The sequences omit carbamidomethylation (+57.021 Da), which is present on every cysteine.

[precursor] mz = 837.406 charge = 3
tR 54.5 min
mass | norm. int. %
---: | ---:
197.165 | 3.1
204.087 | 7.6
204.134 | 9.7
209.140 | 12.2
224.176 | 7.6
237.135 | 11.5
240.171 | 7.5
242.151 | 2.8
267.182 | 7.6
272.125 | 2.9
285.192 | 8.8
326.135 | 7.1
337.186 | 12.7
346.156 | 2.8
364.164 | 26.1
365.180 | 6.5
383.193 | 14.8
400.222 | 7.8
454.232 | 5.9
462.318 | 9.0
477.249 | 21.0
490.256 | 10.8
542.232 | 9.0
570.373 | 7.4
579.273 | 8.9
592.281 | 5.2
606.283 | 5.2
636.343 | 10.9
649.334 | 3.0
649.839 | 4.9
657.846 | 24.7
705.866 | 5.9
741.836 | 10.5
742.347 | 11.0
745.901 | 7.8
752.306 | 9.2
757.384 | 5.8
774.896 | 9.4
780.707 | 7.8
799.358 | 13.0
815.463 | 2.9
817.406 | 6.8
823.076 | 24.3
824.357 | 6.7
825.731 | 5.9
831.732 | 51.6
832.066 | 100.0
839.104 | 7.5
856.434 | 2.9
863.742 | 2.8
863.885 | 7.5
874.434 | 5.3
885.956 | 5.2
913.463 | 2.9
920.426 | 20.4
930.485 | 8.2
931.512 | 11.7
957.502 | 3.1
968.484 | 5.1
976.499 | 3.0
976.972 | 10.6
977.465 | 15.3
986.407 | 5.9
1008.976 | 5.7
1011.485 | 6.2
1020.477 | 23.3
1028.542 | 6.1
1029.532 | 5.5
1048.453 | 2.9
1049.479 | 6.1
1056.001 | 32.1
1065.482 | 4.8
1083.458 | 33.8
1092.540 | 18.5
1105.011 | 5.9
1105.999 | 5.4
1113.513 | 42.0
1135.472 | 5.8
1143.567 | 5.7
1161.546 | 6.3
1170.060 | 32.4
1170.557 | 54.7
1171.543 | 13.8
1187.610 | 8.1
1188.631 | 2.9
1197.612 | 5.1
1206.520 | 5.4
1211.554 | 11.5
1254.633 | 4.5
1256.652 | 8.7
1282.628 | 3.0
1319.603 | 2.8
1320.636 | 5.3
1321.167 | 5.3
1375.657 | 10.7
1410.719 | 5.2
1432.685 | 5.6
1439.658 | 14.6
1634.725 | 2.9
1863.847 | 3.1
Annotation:
204.134 → y(2)
267.182 → b(2)-H2O
285.192 → b(2)
346.156 → y(3)-H2O
364.164 → y(3)
383.193 → b(3)-NH3
400.222 → b(3)
454.232 → b(4)-NH3
477.249 → y(4)
542.232 → y(9)^2+
592.281 → y(5)
606.283 → y(10)^2+
705.866 → b(12)-NH3^2+
741.836 → y(12)^2+
752.306 → y(6)
799.358 → y(13)^2+
831.732 → precursor-NH3^3+
832.066 → precursor-NH3^3+ 13C
863.885 → y(14)^2+
920.426 → y(15)^2+
976.972 → y(16)^2+
986.407 → y(8)
1008.976 → b(17)-NH3^2+
1011.485 → b(9)-NH3
1020.477 → y(17)^2+
1028.542 → b(9)
1056.001 → y(18)^2+
1083.458 → y(9)
1105.011 → y(19)-NH3^2+
1113.513 → y(19)^2+
1161.546 → y(20)-NH3^2+
1170.060 → y(20)^2+
1170.557 → y(20)^2+ 13C
1211.554 → y(10)
1282.628 → b(11)-NH3
1410.719 → b(12)-NH3
Top candidate: (carb)-KLDASILEDRDKPYACDICGK
Est. probability: 99%
Modifications: carbamylation on the N-terminus | Chemical formula: C105H172N30O37S2 | Monoisotopic mass: 2509.1941 Da | Matched intensity: 57% | Cleavages seen: 17 of 20 | Protein: Zinc finger protein ubi-d4 (DPF2, Q92785) | Protein positions: 196-216 | Protein's organism: Homo sapiens | Measured neutral mass: 2509.196 Da | Order not fixed by the main ion series: R10-D11, Y14-A15, G20-K21

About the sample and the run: Organism of origin: Homo sapiens. Sample conditions: strain: U2OS; treatment: hydroxyurea; time: 2 h; extract: His10-SUMO-2 conjugate purification (denaturing). Protease used: trypsin. Fragmentation was carried out by HCD.